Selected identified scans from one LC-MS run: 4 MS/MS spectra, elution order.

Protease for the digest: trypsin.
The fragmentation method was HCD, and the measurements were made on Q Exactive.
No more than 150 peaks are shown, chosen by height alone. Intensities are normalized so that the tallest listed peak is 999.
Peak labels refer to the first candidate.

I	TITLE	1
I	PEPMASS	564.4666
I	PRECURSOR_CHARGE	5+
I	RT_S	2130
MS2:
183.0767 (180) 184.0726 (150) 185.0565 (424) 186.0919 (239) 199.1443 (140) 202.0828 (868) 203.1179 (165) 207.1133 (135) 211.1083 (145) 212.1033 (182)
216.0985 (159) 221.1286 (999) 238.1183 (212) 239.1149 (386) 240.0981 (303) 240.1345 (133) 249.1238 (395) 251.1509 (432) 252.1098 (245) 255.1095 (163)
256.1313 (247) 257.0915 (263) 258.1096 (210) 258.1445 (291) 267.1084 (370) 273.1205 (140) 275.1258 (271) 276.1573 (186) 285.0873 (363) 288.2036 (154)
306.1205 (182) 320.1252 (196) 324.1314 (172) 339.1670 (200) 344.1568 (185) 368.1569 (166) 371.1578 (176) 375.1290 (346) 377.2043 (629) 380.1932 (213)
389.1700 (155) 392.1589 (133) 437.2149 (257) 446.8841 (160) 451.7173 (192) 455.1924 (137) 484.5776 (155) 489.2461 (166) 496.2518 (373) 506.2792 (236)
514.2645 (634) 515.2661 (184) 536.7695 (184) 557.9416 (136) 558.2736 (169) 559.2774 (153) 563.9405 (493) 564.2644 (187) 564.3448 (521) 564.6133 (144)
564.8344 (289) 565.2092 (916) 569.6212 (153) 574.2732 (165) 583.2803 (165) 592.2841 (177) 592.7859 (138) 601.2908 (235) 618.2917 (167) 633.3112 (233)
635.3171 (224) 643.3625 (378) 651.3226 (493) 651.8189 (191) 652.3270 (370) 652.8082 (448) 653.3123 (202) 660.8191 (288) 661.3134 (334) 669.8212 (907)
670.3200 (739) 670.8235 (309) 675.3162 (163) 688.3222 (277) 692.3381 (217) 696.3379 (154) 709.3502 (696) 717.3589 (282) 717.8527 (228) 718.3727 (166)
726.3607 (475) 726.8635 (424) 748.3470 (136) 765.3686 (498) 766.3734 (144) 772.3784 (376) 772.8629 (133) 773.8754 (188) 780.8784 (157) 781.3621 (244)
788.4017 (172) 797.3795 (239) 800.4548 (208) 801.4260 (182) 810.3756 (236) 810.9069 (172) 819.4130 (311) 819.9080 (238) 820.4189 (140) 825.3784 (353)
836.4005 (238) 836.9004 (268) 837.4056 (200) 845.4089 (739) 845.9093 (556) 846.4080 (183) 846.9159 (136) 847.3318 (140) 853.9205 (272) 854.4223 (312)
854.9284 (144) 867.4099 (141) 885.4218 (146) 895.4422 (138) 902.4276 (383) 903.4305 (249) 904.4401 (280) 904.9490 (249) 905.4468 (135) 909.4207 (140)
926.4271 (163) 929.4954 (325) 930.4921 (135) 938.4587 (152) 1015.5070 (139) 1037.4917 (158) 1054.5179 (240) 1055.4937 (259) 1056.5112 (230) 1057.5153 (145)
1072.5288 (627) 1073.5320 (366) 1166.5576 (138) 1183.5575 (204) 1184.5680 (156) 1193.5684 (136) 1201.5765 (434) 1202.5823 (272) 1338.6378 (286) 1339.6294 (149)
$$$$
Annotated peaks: internal EAG-18 240.0981, y4-17^2 249.1238, internal GNT-18 255.1095, internal EAG 258.1096, y2-18 258.1445, internal GNT 273.1205, y2 276.1573, internal HEG-18 306.1205, internal HEG 324.1314, internal AGNT 344.1568, internal HTE 368.1569, y3 377.2043, internal LHE 380.1932, internal HNH 389.1700, internal LHEG 437.2149, y11^3 446.8841, y7^2 451.7173, y12^3 484.5776, y4-18 496.2518, y4 514.2645, y4 iso1 515.2661, y9^2 536.7695, y10-18^2 592.2841, y10-18^2 iso1 592.7859, y10^2 601.2908, y5-18 633.3112, y5 651.3226, y5 iso1 652.3270, y11-18^2 660.8191, y11-17^2 661.3134, y11^2 669.8212, y11^2 iso1 670.3200, y11^2 iso2 670.8235, y12-18^2 717.3589, y12^2 726.3607, y12^2 iso1 726.8635, y6-17 748.3470, y6 765.3686, y6 iso1 766.3734, y14-17^2 810.9069, y14^2 819.4130, y14^2 iso1 819.9080, y7 902.4276, y7 iso1 903.4305, y7 iso2 904.4401, y7 iso3 905.4468, y8 1015.5070, y9-18 1054.5179, y9 1072.5288, y9 iso1 1073.5320, y10-18 1183.5575, y10-18 iso1 1184.5680, y10 1201.5765, y10 iso1 1202.5823, y11 1338.6378
Best hit: NWEAGNTFTC[Carbamidomethyl]SVLHEGLHNHHTEK (highly likely, 90%)

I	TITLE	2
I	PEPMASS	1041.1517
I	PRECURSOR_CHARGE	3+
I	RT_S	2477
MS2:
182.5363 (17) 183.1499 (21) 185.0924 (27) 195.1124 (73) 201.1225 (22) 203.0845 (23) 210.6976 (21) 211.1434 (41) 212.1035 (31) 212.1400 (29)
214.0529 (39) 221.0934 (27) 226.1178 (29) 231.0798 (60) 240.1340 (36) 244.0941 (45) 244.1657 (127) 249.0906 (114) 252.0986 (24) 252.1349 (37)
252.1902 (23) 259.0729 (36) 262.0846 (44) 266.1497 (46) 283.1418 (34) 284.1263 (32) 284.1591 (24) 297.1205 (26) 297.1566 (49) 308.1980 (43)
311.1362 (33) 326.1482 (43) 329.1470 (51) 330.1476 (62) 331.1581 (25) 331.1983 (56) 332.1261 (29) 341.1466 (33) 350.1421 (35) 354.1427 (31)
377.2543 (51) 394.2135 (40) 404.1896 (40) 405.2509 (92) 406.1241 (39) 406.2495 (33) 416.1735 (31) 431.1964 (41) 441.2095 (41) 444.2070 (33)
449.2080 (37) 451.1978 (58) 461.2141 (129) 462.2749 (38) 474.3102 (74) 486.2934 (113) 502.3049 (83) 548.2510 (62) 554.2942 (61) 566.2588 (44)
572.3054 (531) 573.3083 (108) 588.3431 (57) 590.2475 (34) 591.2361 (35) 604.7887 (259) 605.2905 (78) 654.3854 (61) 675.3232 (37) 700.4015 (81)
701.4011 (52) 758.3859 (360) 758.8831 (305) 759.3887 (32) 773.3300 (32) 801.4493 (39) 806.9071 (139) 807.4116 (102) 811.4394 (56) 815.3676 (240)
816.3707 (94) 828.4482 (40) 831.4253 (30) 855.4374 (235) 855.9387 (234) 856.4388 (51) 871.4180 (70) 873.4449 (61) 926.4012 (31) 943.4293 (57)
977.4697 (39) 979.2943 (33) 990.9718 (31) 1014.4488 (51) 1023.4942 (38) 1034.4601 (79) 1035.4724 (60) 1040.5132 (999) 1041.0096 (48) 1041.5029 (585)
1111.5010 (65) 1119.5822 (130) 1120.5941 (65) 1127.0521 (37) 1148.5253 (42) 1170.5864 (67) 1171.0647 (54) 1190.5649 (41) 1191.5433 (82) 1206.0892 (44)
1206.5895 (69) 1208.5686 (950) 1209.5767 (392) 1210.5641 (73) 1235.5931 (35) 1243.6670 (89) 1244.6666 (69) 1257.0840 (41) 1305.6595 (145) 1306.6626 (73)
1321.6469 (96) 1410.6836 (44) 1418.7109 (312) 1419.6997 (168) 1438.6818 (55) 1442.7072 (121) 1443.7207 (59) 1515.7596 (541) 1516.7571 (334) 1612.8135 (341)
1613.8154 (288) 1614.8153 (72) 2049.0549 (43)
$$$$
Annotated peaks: b2 201.1225, y2 244.1657, b3-64 284.1591, b3-18 330.1476, y3 331.1983, b4-18 431.1964, b4 449.2080, y6-18 554.2942, y6 572.3054, y6 iso1 573.3083, y7 700.4015, y7 iso1 701.4011, y8-17 811.4394, y10 1119.5822, y10 iso1 1120.5941, y20^2 1127.0521, y22^2 1206.0892, y22^2 iso1 1206.5895, y11 1305.6595, y11 iso1 1306.6626
Best hit: VTM[Oxidation]TC[Carbamidomethyl]TASSSVSSSYLHWYQQKPGSSPK as its M+1 isotope (highly likely, 90%)

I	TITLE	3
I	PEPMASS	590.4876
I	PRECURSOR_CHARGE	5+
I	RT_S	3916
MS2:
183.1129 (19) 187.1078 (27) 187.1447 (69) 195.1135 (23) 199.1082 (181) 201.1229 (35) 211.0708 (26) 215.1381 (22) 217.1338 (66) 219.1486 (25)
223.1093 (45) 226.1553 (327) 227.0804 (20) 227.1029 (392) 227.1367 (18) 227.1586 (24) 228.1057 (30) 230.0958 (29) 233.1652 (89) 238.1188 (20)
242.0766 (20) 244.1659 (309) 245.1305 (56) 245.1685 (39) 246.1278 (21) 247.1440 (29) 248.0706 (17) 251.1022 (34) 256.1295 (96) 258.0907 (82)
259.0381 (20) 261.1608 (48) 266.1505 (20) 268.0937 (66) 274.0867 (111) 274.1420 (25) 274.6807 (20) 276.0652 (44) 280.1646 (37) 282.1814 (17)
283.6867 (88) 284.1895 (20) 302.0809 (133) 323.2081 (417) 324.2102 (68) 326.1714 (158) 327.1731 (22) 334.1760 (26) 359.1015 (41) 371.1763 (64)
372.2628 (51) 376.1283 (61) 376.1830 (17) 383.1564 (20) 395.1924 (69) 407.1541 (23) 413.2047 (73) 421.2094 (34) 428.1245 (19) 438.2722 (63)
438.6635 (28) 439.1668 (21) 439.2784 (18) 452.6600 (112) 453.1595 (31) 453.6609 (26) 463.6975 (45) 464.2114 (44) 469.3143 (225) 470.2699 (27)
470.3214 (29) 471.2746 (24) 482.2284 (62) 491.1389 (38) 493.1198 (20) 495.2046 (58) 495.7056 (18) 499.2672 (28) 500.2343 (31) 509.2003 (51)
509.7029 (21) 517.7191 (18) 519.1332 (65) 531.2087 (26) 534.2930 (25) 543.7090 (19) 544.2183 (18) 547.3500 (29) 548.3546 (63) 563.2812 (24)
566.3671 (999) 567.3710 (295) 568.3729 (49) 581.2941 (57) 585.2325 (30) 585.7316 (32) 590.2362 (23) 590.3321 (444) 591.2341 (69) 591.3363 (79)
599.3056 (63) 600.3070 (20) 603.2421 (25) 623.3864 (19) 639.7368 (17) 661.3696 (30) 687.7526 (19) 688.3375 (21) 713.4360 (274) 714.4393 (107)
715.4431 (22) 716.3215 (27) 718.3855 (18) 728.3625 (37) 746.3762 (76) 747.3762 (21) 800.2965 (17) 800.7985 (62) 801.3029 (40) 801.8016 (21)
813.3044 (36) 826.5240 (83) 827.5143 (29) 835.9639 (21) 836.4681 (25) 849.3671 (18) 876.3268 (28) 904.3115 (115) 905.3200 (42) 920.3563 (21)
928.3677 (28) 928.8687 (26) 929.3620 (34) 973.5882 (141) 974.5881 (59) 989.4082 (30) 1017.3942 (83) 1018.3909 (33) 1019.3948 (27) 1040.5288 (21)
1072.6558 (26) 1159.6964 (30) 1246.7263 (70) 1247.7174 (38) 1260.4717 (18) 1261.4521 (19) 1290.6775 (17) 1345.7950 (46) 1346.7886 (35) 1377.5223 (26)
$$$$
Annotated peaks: internal TV-18 183.1129, internal VS 187.1078, internal PP 195.1135, internal PE-28 199.1082, internal TV 201.1229, internal FP-28 217.1338, internal VF-28 219.1486, y2-18 226.1553, internal PE 227.1029, y2-17 227.1367, internal PE iso1 228.1057, internal PC[Carbamidomethyl]-28 230.0958, internal FI-28 233.1652, y2 244.1659, internal FP 245.1305, y2 iso1 245.1685, internal VF 247.1440, internal VSS-18 256.1295, internal PC[Carbamidomethyl] 258.0907, internal FI 261.1608, a2 274.0867, internal VSS 274.1420, y5^2 283.6867, y5^2 iso1 284.1895, b2 302.0809, internal PPK 323.2081, internal PPK iso1 324.2102, internal VPE 326.1714, internal VPE iso1 327.1731, internal SVF 334.1760, b3 359.1015, internal PC[Carbamidomethyl]I 371.1763, y3 372.2628, internal PEVS 413.2047, internal SSVF 421.2094, b7^2 452.6600, b7^2 iso1 453.1595, b7^2 iso2 453.6609, y4 469.3143, y4 iso1 470.3214, a4 491.1389, internal KPC[Carbamidomethyl]I 499.2672, internal PEVSS 500.2343, b8^2 509.2003, b8^2 iso1 509.7029, b4 519.1332, internal PC[Carbamidomethyl]IC[Carbamidomethyl] 531.2087, y5 566.3671, y5 iso1 567.3710, y5 iso2 568.3729, internal PEVSSV 599.3056, internal PEVSSV iso1 600.3070, b10^2 639.7368, y6 713.4360, y6 iso1 714.4393, y6 iso2 715.4431, y7 826.5240, b7 904.3115, b7 iso1 905.3200, y8 973.5882, y8 iso1 974.5881, a8 989.4082, b8 1017.3942, b8 iso1 1018.3909, b8 iso2 1019.3948, y9 1072.6558, y10 1159.6964, y11 1246.7263, b10-18 1260.4717, b10-17 1261.4521, y12 1345.7950, y12 iso1 1346.7886
Best hit: [Delta:H(2)C(2)]-DC[Carbamidomethyl]GC[Carbamidomethyl]KPC[Carbamidomethyl]IC[Carbamidomethyl]TVPEVSSVFIFPPKPK (highly likely, 90%)

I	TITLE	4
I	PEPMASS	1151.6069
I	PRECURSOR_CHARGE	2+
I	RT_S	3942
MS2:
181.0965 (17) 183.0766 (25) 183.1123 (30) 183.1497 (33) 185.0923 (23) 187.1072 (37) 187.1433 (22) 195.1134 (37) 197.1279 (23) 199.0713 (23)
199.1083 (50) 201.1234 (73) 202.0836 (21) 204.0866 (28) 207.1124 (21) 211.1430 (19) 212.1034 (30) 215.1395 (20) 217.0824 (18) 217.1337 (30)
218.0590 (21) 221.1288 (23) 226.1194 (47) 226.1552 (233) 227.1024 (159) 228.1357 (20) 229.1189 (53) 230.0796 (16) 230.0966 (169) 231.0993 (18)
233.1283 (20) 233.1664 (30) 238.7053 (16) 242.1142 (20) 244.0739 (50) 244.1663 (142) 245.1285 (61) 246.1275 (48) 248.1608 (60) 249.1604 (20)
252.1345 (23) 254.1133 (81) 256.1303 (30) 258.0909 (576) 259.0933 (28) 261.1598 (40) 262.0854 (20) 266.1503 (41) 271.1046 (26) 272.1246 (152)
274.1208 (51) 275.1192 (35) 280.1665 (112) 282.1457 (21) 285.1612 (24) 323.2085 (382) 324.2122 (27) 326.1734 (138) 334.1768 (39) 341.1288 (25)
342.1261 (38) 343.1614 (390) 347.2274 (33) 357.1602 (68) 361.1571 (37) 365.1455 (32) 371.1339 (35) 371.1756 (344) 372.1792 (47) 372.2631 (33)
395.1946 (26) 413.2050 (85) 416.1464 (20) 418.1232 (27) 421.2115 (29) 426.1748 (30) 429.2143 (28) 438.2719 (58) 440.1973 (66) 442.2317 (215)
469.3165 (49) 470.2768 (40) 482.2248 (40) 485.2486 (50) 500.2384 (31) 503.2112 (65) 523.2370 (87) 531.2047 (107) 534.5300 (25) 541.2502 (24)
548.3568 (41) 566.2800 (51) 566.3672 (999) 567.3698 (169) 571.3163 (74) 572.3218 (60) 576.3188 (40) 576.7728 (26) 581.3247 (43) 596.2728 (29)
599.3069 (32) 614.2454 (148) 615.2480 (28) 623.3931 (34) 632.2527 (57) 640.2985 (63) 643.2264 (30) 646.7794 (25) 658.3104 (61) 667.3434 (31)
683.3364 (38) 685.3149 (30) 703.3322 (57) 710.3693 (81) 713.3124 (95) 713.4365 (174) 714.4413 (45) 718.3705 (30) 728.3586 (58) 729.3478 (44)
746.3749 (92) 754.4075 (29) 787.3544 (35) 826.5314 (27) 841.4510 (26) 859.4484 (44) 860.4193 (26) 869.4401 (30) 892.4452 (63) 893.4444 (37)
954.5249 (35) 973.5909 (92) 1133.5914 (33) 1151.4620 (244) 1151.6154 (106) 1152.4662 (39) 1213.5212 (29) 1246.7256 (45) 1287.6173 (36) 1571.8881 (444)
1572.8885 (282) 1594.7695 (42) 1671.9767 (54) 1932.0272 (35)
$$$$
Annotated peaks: internal TV-18 183.1123, internal VS 187.1072, internal PP 195.1134, internal VP 197.1279, internal PE-28 199.1083, internal TV 201.1234, internal FP-28 217.1337, y2-18 226.1552, internal PE 227.1024, internal EV 229.1189, a2 230.0966, a2 iso1 231.0993, internal FI-28 233.1664, internal C[Carbamidomethyl]T-18 244.0739, y2 244.1663, internal FP 245.1285, internal C[Carbamidomethyl]I-28 246.1275, b2 258.0909, b2 iso1 259.0933, internal FI 261.1598, internal C[Carbamidomethyl]T 262.0854, internal C[Carbamidomethyl]I 274.1208, internal PPK 323.2085, internal PPK iso1 324.2122, internal VPE 326.1734, internal SVF 334.1768, internal C[Carbamidomethyl]TV 361.1571, b3 371.1756, b3 iso1 372.1792, y3 372.2631, internal PEVS 413.2050, internal SSVF 421.2115, y4 469.3165, internal FPPK 470.2768, internal PEVSS 500.2384, a4 503.2112, b4 531.2047, y5 566.3672, y5 iso1 567.3698, internal PEVSSV 599.3069, b5-18 614.2454, b5-18 iso1 615.2480, b5 632.2527, b6-18 713.3124, y6 713.4365, y6 iso1 714.4413, y7 826.5314, y8 973.5909, y11 1246.7256, y14 1571.8881, y14 iso1 1572.8885, y17 1932.0272
Best hit: PC[Carbamidomethyl]IC[Carbamidomethyl]TVPEVSSVFIFPPKPK (almost certain, 99%)